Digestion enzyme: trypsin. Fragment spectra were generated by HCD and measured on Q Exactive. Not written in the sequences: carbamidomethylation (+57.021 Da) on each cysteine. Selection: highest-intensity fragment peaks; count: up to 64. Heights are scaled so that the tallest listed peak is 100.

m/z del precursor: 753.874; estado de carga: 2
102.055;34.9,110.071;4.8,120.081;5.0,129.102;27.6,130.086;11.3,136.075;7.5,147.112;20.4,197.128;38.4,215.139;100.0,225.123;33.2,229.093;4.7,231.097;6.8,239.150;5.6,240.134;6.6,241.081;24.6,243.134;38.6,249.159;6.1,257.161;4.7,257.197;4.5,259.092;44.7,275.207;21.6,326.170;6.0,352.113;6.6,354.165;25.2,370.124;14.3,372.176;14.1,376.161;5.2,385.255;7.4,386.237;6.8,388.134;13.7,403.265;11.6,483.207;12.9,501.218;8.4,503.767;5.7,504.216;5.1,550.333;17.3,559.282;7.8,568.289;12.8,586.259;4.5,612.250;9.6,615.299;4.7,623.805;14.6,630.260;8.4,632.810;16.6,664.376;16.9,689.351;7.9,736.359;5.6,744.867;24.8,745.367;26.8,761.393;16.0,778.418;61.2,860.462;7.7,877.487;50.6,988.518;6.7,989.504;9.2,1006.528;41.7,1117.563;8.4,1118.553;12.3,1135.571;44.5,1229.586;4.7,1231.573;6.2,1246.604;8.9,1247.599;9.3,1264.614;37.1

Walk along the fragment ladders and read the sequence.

The neutral mass of the precursor (m/z 753.874, 2+) is 1505.733 Da.

Stepping through the y ions from the C-terminus, beginning from water plus a proton (19.018):
y1 147.112: +128.094 = K
y2 275.207: +128.095 = K
y3 403.265: +128.058 = Q
y4 550.333: +147.068 = F
y5 664.376: +114.043 = N
y6 778.418: +114.042 = N
y7 877.487: +99.069 = V
y8 1006.528: +129.041 = E
y9 1135.571: +129.043 = E
y10 1264.614: +129.043 = E
Gap from the last y ion to MH+: 242.13 = a gap consistent with E + L/I, or K + N

b series from the N-terminal end, starting value H+ (1.007):
b2 243.134: +242.127 = a gap consistent with E + L/I, or K + N
b3 372.176: +129.042 = E
b4 501.218: +129.042 = E
b5 630.260: +129.042 = E

The steps fix [242.127]EEEVNNFQKK, where a mass stands for residues that they leave open.

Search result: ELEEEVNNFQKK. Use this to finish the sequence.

EL weighs 242.127, for the gap of 242.127.
Total: 1505.736 Da calculated, 1505.733 Da from the precursor.

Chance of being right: 0.99
Assigned peaks: a1 = 102.055, imm(F) = 120.081, y1-H2O = 129.102, y1-NH3 = 130.086, y1 = 147.112, a2 = 215.139, b2-H2O = 225.123, int(NN) = 229.093, int(EE-CO) = 231.097, int(EE-H2O) = 241.081, b2 = 243.134, int(QK) = 257.161, y2-H2O = 257.197, int(EE) = 259.092, y2 = 275.207, b3-H2O = 354.165, int(EEE-H2O) = 370.124, b3 = 372.176, int(NNF) = 376.161, y3-H2O = 385.255, y3-NH3 = 386.237, int(EEE) = 388.134, y3 = 403.265, b4-H2O = 483.207, b4 = 501.218, y8²⁺ = 503.767, int(NNFQ) = 504.216, y4 = 550.333, y9-H2O²⁺ = 559.282, y9²⁺ = 568.289, b5-H2O = 612.250, y10-H2O²⁺ = 623.805, b5 = 630.260, y10²⁺ = 632.810, y5 = 664.376, y11²⁺ = 689.351, parent-H2O²⁺ = 744.867, parent-NH3²⁺ = 745.367, y6-NH3 = 761.393, y6 = 778.418, y7-NH3 = 860.462, y7 = 877.487, y8-H2O = 988.518, y8-NH3 = 989.504, y8 = 1006.528, y9-H2O = 1117.563, y9-NH3 = 1118.553, y9 = 1135.571, y10-H2O = 1246.604, y10-H2O iso1 = 1247.599, y10 = 1264.614